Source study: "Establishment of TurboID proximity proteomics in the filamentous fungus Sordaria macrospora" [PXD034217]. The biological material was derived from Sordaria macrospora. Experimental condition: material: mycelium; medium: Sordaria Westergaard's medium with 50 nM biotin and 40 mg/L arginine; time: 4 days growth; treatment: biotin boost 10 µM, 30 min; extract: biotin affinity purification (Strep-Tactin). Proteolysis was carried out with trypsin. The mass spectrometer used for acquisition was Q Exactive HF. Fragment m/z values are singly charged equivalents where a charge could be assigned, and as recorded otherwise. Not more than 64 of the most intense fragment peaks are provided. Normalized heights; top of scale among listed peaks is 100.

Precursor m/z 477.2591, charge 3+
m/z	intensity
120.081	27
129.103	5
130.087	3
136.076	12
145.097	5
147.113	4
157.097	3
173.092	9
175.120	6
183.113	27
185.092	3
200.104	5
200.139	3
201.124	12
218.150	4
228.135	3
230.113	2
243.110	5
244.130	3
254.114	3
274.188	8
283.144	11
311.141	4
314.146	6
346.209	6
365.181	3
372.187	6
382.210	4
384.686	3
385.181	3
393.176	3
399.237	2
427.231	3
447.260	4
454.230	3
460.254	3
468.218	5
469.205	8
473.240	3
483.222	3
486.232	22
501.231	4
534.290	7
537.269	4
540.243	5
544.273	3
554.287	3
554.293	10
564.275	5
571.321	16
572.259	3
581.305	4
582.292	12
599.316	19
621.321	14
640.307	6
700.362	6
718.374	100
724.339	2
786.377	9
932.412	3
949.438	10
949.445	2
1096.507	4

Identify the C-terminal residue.
The residue is lysine (K).

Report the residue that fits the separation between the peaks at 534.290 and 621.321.
It works out to 87.031, which fits serine (S) (residue mass 87.032).

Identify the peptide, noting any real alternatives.
TAAQNIIPSSTGAAK, confident

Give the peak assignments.
* 718.374 = y8
* 486.232 = b5
* 599.316 = b6
* 571.321 = a6
* 621.321 = y7
* 201.124 = y2-NH3
* 582.292 = b6-NH3
* 173.092 = b2
* 469.205 = b5-NH3
* 534.290 = y6
* 700.362 = y8-H2O
* 314.146 = int. AQN
* 346.209 = y4
* 372.187 = b4
* 145.097 = y3^2
* 129.103 = y1-H2O
* 468.218 = b5-H2O
* 200.104 = int. AQ
* 243.110 = int. QN
* 447.260 = y5
* 501.231 = int. PSSTGA
* 581.305 = b6-H2O
* 147.113 = y1
* 218.150 = y2
* 200.139 = y2-H2O
* 427.231 = int. AQNI
* 185.092 = int. PS
* 228.135 = int. NI
* 157.097 = int. PS-CO
* 385.181 = int. AAQN
* 130.087 = y1-NH3
* 244.130 = b3
* 230.113 = int. TGA

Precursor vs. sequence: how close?
Referenced to the computed m/z of 477.2597, the error is -1.2 ppm.

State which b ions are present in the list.
b2, b3, b4, b5 and b6.

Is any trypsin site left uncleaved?
Missed cleavages: none.

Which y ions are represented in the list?
y1, y2, y3, y4, y5, y6, y7 and y8.